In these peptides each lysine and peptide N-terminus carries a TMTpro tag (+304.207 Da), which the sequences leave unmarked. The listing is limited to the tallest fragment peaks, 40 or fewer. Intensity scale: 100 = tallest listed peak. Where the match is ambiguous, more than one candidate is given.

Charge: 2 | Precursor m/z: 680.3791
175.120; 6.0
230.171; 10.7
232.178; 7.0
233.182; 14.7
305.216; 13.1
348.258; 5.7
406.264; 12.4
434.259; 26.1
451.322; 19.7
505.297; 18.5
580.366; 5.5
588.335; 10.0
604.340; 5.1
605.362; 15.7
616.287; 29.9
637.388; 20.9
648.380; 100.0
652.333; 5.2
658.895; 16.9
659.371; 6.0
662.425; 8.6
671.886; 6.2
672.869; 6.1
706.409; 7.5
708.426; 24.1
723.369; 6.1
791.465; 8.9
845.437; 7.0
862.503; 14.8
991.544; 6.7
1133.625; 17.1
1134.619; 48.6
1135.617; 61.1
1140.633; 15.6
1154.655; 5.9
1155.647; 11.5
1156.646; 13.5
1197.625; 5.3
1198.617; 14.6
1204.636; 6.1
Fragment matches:
- precursor-64^2+, 648.380
- b1, 434.259
- y4, 708.426
- y3, 637.388
- y1, 451.322
- b2, 505.297
- y6-64, 862.503
- cleaved tag, 305.216
- a1, 406.264
- b3-64, 588.335
- y5-64, 791.465
- b6-64, 845.437
- b4, 723.369
- b4-64, 659.371
- y2, 580.366
- b3, 652.333
Call: EAM[Oxidation]AGEK - firm
Mods: oxidation on M3
Precursor mass error: +5.5 ppm
Explained intensity: 46%
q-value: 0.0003
Organism: Mus musculus

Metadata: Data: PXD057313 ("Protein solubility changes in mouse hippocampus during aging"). The origin of the sample is Mus musculus. Conditions of this sample: run type: fraction series; material: hippocampus; fraction: 27. Digested with trypsin. Fragmentation by HCD; spectra measured on Orbitrap Exploris 480.